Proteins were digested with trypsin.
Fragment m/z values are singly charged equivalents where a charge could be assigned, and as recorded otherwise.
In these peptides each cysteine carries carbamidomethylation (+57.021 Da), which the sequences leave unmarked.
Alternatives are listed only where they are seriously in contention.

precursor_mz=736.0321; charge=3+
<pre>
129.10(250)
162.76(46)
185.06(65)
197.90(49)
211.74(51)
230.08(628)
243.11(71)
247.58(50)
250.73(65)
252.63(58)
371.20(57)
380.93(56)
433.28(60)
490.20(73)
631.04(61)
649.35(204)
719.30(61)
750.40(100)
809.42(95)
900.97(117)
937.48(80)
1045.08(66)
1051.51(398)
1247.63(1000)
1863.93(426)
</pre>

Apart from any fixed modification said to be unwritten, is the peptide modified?
Yes, the peptide has oxidation on M4.

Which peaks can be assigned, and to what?
y(4) (433.28), y(6) (649.35), y(7) (750.40), y(9) (1051.51), y(11) (1247.63), y(14)++ (809.42), y(16) (1863.93), b(2) (230.08), b(4) (490.20), y(1)-H2O (129.10), internal-NQ (243.11)

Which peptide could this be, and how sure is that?
- DNIM[+15.9949]VNQKPVDWTSETGKK - very high

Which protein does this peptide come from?
Transmembrane protein 177-like (LOC113497284, A0A7E5VW55, Trichoplusia ni), residues 126 to 144; number of other genes with the same peptide: 1.

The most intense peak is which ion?
m/z 1247.63 is y(11): the last 11 residues (PVDWTSETGKK), charge 1+.

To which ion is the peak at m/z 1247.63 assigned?
That's y(11) at m/z 1247.63, in other words the last 11 residues (PVDWTSETGKK), charge 1+.

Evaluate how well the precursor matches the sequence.
The computed m/z is 736.0318; the error is therefore +0.4 ppm.